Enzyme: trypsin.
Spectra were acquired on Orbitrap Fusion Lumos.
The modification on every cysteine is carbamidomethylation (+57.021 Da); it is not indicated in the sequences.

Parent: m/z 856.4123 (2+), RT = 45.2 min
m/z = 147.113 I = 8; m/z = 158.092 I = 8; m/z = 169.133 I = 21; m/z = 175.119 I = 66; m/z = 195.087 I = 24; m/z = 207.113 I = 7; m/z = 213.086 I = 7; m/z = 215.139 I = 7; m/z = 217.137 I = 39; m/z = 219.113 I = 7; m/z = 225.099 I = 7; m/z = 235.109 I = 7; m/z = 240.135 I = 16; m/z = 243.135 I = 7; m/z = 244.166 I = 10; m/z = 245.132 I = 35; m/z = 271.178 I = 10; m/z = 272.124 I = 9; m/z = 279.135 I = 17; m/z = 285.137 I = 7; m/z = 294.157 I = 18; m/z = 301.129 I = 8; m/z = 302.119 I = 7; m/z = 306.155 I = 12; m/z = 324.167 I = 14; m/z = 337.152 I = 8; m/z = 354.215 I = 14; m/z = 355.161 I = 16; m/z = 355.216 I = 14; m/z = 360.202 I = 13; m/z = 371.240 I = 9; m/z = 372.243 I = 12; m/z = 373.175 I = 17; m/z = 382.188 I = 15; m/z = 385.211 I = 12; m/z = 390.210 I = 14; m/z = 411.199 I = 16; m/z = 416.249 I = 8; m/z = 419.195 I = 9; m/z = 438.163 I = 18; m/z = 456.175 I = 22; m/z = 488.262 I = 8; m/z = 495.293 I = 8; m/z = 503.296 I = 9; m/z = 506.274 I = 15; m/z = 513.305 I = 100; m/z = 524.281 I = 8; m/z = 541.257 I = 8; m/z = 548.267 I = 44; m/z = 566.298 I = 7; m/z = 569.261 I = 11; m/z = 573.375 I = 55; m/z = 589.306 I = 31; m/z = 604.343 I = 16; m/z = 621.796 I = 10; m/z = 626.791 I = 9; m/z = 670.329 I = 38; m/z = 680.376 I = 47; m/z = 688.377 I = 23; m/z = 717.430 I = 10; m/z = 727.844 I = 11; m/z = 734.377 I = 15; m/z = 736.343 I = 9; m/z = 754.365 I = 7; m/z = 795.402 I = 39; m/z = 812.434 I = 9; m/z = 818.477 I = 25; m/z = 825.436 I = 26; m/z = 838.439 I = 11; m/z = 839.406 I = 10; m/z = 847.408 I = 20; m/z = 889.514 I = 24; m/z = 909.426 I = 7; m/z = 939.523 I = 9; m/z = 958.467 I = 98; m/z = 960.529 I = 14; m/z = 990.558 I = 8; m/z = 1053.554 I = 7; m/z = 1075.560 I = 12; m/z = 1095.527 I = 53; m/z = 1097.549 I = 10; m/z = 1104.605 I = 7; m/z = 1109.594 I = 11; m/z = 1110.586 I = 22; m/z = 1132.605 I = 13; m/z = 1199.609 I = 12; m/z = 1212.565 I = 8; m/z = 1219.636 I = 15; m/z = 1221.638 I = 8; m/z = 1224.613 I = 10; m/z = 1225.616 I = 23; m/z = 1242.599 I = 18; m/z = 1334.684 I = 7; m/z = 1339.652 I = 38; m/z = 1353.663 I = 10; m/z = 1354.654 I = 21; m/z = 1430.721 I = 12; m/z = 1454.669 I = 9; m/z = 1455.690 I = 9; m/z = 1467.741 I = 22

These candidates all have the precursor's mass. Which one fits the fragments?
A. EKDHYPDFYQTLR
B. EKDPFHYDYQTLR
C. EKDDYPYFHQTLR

Which one? B, EKDPFHYDYQTLR.

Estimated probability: 99%
Assignments: 158.09 is y1-NH3 | 175.12 is y1 | 240.14 is b2-H2O | 271.18 is y2-NH3 | 355.16 is b3-H2O | 371.24 is y3-H2O | 373.18 is b3 | 382.19 is internal-PFH | 548.27 is y8^2+ | 621.80 is y9^2+ | 670.33 is y10^2+ | 680.38 is y5 | 727.84 is y11^2+ | 736.34 is b6-H2O | 754.37 is b6 | 795.40 is y6 | 847.41 is parent-H2O^2+ | 958.47 is y7 | 1095.53 is y8 | 1242.60 is y9 | 1339.65 is y10 | 1454.67 is y11
Probably mixed in: SVHSLIGDFKDPPTAK (2+, m/z 856.45): 147.11 is y1 | 324.17 is b3 | 411.20 is b4 | 416.25 is y4 | 513.31 is y5 | 524.28 is b5 | 1199.61 is b11